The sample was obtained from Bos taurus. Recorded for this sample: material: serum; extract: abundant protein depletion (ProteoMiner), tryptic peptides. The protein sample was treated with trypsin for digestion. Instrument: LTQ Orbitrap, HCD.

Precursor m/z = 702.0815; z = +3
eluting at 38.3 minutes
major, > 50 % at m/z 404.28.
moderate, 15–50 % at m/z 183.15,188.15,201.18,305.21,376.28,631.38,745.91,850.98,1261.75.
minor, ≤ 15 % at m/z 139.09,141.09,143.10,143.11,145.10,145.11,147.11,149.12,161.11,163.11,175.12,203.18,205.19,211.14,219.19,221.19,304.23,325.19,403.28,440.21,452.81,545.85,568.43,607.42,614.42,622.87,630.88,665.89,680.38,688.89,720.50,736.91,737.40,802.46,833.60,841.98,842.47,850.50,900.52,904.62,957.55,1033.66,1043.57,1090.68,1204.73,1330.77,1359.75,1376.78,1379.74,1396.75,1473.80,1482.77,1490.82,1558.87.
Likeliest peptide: [iTRAQ8plex]-VPINDGNGEAILK[iTRAQ8plex]R
Conf.: near certain
Other candidates: none found
Formula: C78[13C]14H158N26[15N]2O27
Bonds covered: 12 of 13
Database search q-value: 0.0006
Neutral mass: 2103.223 Da
Fragment ions:
  175.12 y(1)+
  183.15 PI-CO internal
  211.14 PI internal
  305.21 cleaved tag
  325.19 PIN internal
  376.28 a(1)+
  404.28 b(1)+
  440.21 PIND internal
  452.81 y(5)++
  545.85 y(7)++
  607.42 y(2)+
  614.42 b(3)+
  622.87 y(9)-NH3++
  631.38 y(9)++
  680.38 y(10)-NH3++
  688.89 y(10)++
  720.50 y(3)+
  736.91 y(11)-H2O++
  737.40 y(11)-NH3++
  745.91 y(11)++
  802.46 y(12)++
  841.98 y(13)-H2O++
  842.47 y(13)-NH3++
  850.98 y(13)++
  904.62 y(5)+
  1033.66 y(6)+
  1090.68 y(7)+
  1204.73 y(8)+
  1261.75 y(9)+
  1359.75 y(10)-NH3+
  1376.78 y(10)+
  1473.80 y(11)-NH3+
  1490.82 y(11)+